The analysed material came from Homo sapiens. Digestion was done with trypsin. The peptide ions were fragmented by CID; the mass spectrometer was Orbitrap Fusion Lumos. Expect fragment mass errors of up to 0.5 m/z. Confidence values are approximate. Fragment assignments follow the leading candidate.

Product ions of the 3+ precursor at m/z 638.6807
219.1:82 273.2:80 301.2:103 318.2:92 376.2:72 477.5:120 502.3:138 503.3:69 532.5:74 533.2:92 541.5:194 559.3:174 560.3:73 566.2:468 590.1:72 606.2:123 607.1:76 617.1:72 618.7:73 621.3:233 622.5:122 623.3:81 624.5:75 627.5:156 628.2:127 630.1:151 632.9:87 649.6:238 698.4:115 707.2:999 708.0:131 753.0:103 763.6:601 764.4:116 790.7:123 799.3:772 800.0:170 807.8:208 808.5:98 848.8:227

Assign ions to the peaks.
376.2 is y1 +K(tmt); 477.5 is y6++; 541.5 is y7++ +Q; 606.2 is y8++ +E; 649.6 is y9++ +S; 707.2 is y10++ +D; 763.6 is y11++ +L; 799.3 is y12++ +A; 848.8 is y13++ +V; 566.2 is y13+++; 219.1 is b2 +FA; 318.2 is b3 +V; 502.3 is b5 +AL; 617.1 is b6 +D; 532.5 is y7-H2O++; 632.9 is p-H2O+++

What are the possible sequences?
FAVALDSEQNNIHVK(tmt)
Confidence in the match: 99%

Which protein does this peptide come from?
Transcription elongation factor SPT5 (SUPT5H, O00267), residues 583 to 597.